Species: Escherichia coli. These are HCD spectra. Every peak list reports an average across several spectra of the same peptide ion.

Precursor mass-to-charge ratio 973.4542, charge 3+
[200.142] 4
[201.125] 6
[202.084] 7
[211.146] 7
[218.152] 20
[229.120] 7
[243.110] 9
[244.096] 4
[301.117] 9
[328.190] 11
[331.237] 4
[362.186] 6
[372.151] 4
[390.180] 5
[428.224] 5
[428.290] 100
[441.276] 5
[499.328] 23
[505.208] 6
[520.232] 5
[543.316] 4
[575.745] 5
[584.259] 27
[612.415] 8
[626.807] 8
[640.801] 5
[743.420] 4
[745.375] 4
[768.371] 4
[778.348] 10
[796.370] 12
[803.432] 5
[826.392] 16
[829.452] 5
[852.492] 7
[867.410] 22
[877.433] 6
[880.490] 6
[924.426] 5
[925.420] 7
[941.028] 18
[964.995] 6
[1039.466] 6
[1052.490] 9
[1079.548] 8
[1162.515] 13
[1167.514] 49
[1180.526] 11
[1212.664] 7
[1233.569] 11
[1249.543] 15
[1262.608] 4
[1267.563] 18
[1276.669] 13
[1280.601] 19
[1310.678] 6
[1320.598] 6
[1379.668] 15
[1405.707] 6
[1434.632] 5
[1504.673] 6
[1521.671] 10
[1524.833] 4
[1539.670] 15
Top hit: GANFDKYAGQDIVSNASCTTNC(+45.99)LAPLAK [very strong, 99%]
Mods: methylthio (MMTS) blocking on C22; Formula: C123H196N34O42S3; Monoisotopic mass: 2917.3408 Da; Intensity explained: 63%; Cleavages seen: 16 of 27; Species: Escherichia coli; Order taken from the database: G1-N3, K6-Y7, S14-A16, S17-C22, A27-K28
Ions assigned:
y2-H2O+ 200.142
y2-NH3+ 201.125
internal SN 202.084
internal PL 211.146
y2+ 218.152
internal DI 229.120
b3+ 243.110
internal QD 244.096
internal GQD 301.117
internal DIV 328.190
y3+ 331.237
a4+ 362.186
internal AGQD 372.151
b4+ 390.180
y4+ 428.290
y5+ 499.328
b5+ 505.208
b11-NH3++ 575.745
b11++ 584.259
y6+ 612.415
b12++ 640.801
a7+ 768.371
b7-H2O+ 778.348
b7+ 796.370
b16++ 826.392
b8+ 867.410
b9+ 924.426
b10+ 1052.490
b11+ 1167.514
b12+ 1280.601
b13+ 1379.668